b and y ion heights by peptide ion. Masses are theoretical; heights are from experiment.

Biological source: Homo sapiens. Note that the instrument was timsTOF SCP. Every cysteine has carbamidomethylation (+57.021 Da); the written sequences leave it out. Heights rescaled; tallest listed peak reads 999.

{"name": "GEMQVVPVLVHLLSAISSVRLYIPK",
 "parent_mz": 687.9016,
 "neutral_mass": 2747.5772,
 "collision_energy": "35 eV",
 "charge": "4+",
 "mz_array": [446.170, 545.239, 644.307, 667.396, 780.480, 789.498, 1062.631, 1102.680],
 "intensity_array": [699, 562, 999, 854, 989, 727, 621, 456],
 "annotation": ["b4", "b5", "b6", "y12++", "y14++", "y6", "y9", "y20++"]}

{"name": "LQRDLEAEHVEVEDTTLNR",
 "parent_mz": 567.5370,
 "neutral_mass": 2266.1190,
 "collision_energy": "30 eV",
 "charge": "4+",
 "mz_array": [289.162, 402.246, 503.294, 513.278, 546.775, 596.309, 604.341, 626.362, 660.831, 710.365, 719.368, 755.405, 774.886, 826.442, 832.400, 882.924, 955.484],
 "intensity_array": [540, 589, 535, 405, 410, 804, 410, 416, 999, 459, 157, 524, 561, 405, 243, 459, 232],
 "annotation": ["y2", "y3", "y4", "b4", "b9++", "b10++", "y5", "b5", "b11++", "b12++", "y6", "b6", "b13++", "b7", "b14++", "b15++", "b8"]}

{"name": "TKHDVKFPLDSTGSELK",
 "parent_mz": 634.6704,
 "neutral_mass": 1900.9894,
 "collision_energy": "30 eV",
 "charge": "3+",
 "mz_array": [230.150, 260.197, 367.209, 482.236, 523.772, 533.806, 581.304, 597.306, 634.341, 661.354, 685.359, 709.399, 721.373, 757.386, 836.400, 836.931, 856.468, 878.449, 949.484, 1046.536, 1193.605],
 "intensity_array": [529, 483, 576, 721, 999, 648, 509, 430, 522, 913, 628, 370, 377, 800, 748, 483, 212, 139, 238, 265, 364],
 "annotation": ["b2", "y2", "b3", "b4", "y10++", "b9++", "b5", "y11++", "y6", "y12++", "b12++", "b6", "y7", "b14++", "y8", "y15++", "b7", "b16++", "y9", "y10", "y11"]}

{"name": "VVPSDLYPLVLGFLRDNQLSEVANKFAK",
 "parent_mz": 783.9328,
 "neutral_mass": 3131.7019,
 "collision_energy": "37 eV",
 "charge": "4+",
 "mz_array": [365.218, 493.313, 678.393, 777.462, 906.504, 969.016, 993.536, 1025.558, 1075.092, 1106.620],
 "intensity_array": [512, 461, 999, 341, 384, 538, 341, 623, 179, 632],
 "annotation": ["y3", "y4", "y6", "y7", "y8", "y17++", "y9", "y18++", "y19++", "y10"]}

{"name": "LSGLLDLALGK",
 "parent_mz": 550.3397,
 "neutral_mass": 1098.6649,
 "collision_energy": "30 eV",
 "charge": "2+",
 "mz_array": [258.145, 317.218, 371.229, 388.255, 484.313, 501.340, 599.340, 616.366, 712.424, 729.451, 783.461, 842.535, 899.556, 986.588],
 "intensity_array": [425, 634, 813, 887, 485, 507, 298, 999, 298, 522, 686, 626, 432, 619],
 "annotation": ["b3", "y3", "b4", "y4", "b5", "y5", "b6", "y6", "b7", "y7", "b8", "y8", "y9", "y10"]}

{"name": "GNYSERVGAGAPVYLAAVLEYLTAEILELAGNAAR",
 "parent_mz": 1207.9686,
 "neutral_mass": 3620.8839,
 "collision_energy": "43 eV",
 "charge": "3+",
 "mz_array": [431.236, 488.258, 559.295, 672.379, 801.421, 806.379, 867.457, 888.457, 914.505, 1009.521, 1227.669],
 "intensity_array": [856, 720, 956, 164, 999, 549, 150, 592, 763, 371, 157],
 "annotation": ["y4", "y5", "y6", "y7", "y8", "b7", "y16++", "b18++", "y9", "b20++", "y12"]}

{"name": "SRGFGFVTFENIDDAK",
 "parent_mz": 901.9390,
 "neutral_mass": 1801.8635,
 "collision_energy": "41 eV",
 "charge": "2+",
 "mz_array": [333.177, 448.204, 448.230, 561.288, 652.320, 675.331, 751.389, 804.373, 951.442, 999.505, 1128.547, 1355.648],
 "intensity_array": [999, 755, 983, 560, 227, 837, 300, 707, 731, 357, 349, 447],
 "annotation": ["y3", "y4", "b4", "y5", "b6", "y6", "b7", "y7", "y8", "b9", "b10", "y12"]}

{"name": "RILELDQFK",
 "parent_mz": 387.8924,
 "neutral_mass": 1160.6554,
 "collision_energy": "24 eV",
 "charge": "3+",
 "mz_array": [294.181, 383.277, 512.319, 537.267, 625.403, 650.351, 779.393],
 "intensity_array": [841, 999, 816, 724, 441, 383, 300],
 "annotation": ["y2", "b3", "b4", "y4", "b5", "y5", "y6"]}

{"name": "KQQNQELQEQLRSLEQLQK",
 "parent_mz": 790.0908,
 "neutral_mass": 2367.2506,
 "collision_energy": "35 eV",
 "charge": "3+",
 "mz_array": [257.161, 275.171, 563.778, 756.363, 871.476, 926.979, 991.008, 992.527, 1047.551, 1120.585],
 "intensity_array": [64, 496, 815, 354, 545, 475, 723, 843, 255, 999],
 "annotation": ["b2", "y2", "b9++", "b6", "y14++", "b15++", "b16++", "y16++", "b17++", "y18++"]}

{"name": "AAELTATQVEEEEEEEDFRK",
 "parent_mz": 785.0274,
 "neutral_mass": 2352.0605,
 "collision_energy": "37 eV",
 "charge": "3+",
 "mz_array": [272.124, 385.208, 450.282, 476.722, 486.256, 557.293, 565.309, 694.352, 734.807, 784.342, 823.394, 848.371, 898.895, 934.413, 952.437, 984.937, 1041.479, 1106.000, 1468.607],
 "intensity_array": [949, 546, 430, 657, 541, 546, 430, 409, 61, 397, 441, 392, 585, 999, 767, 640, 558, 397, 326],
 "annotation": ["b3", "b4", "y3", "y7++", "b5", "b6", "y4", "y5", "y11++", "y12++", "y6", "y13++", "y14++", "y15++", "y7", "y16++", "y17++", "y18++", "y11"]}

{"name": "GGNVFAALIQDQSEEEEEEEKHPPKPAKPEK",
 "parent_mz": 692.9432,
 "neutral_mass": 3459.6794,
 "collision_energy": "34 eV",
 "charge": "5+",
 "mz_array": [229.093, 276.155, 328.162, 373.208, 447.774, 475.230, 496.300, 546.267, 617.304, 669.393, 693.399, 730.388, 757.920, 822.441, 843.472, 886.963, 894.541, 951.484, 991.594, 1016.005, 1080.526, 1188.072, 1245.585],
 "intensity_array": [442, 418, 249, 561, 532, 179, 581, 154, 736, 964, 139, 507, 482, 711, 263, 999, 134, 368, 293, 561, 492, 408, 447],
 "annotation": ["b3", "y2", "b4", "y3", "y8++", "b5", "y9++", "b6", "b7", "y6", "y12++", "b8", "y13++", "y14++", "b9", "y15++", "y8", "y16++", "y9", "y17++", "y18++", "y20++", "y21++"]}

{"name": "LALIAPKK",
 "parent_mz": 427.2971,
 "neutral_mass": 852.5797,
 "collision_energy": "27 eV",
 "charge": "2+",
 "mz_array": [372.261, 443.298, 556.382, 669.466, 740.503],
 "intensity_array": [853, 682, 473, 999, 468],
 "annotation": ["y3", "y4", "y5", "y6", "y7"]}

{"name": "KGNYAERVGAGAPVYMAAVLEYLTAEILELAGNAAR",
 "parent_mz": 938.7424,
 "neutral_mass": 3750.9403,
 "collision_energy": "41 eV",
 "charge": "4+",
 "mz_array": [317.193, 401.214, 431.236, 488.254, 488.258, 559.295, 587.802, 636.328, 663.310, 672.379, 801.421, 868.433, 903.951, 914.505, 953.486, 1027.589, 1074.549, 1156.632, 1227.669, 1263.146],
 "intensity_array": [487, 624, 387, 999, 837, 637, 656, 568, 312, 400, 618, 468, 768, 331, 150, 637, 580, 500, 406, 575],
 "annotation": ["y3", "y8++", "y4", "b9++", "y5", "y6", "b12++", "b13++", "b6", "y7", "y8", "b17++", "b18++", "y9", "b19++", "y10", "b21++", "y11", "y12", "b24++"]}